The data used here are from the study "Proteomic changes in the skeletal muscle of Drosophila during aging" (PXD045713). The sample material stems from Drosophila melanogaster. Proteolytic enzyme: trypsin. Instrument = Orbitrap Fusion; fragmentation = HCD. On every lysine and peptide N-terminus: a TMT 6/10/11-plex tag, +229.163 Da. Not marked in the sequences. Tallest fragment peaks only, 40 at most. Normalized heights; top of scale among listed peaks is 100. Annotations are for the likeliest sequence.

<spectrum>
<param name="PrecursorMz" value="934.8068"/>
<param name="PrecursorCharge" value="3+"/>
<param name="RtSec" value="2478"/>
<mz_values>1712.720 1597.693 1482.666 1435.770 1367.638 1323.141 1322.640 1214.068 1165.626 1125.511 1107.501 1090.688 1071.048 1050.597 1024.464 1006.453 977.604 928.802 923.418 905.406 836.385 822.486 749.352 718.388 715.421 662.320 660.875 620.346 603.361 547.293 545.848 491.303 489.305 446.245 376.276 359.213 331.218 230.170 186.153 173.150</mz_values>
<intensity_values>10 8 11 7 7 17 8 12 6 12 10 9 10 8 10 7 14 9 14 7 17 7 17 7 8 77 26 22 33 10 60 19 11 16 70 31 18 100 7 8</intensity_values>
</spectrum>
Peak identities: tag ion = 230.170, a1 = 331.218, b1 = 359.213, y1 = 376.276, b2 = 446.245, y4++ = 489.305, y2 = 491.303, y5++ = 545.848, b3 = 547.293, y6++ = 603.361, y3 = 620.346, y7++ = 660.875, b4 = 662.320, internal DIKE = 715.421, y8++ = 718.388, b5 = 749.352, b6 = 836.385, b7-H2O = 905.406, b7 = 923.418, precursor-H2O+++ = 928.802, y4 = 977.604, b8-H2O = 1006.453, b8 = 1024.464, y15++ = 1071.048, y5 = 1090.688, b9-H2O = 1107.501, b9 = 1125.511, b18++ = 1214.068, b11 = 1367.638, y8 = 1435.770, b12 = 1482.666, b13 = 1597.693, b14 = 1712.720
ID: ESTDSSSTTLEDDDIKEDK
Match probability: 99%
Not ruled out: none found
Modified residues: only the fixed ones
Elemental formula: C107[13C]12H195N24[15N]3O49
Precursor error: +2.7 ppm
Share of listed intensity explained: 92%
Bonds covered: 17 of 18
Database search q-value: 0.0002
Order taken from the database: L10-E11